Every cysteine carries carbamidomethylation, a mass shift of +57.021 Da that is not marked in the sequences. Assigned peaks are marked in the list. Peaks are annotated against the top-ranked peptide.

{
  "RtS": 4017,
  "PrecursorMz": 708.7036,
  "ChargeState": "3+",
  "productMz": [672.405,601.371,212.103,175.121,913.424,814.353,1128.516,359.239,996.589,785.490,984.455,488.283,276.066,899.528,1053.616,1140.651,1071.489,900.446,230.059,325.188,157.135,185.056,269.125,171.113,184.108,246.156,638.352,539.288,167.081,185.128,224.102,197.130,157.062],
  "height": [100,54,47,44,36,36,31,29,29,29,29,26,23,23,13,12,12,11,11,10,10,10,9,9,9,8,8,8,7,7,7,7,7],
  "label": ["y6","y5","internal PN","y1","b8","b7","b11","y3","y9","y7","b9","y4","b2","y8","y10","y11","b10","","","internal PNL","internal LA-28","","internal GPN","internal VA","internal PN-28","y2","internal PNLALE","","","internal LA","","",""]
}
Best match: CDPDRVAVASGPNLALEIAR, probability 0.99
Mods: only the fixed ones
Calculated mass: 2123.0793 Da
Error: +4.5 ppm
Explained intensity: 91%
Bond coverage: 14 of 19
Order not shown by the fragments: C1-D2, P3-A7

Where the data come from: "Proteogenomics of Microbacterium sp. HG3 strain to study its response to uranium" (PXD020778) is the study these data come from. Biological source: Microbacterium sp. Experimental condition: strain: HG3. Digestion of the proteins employed trypsin. The mass spectrometer was Q Exactive HF.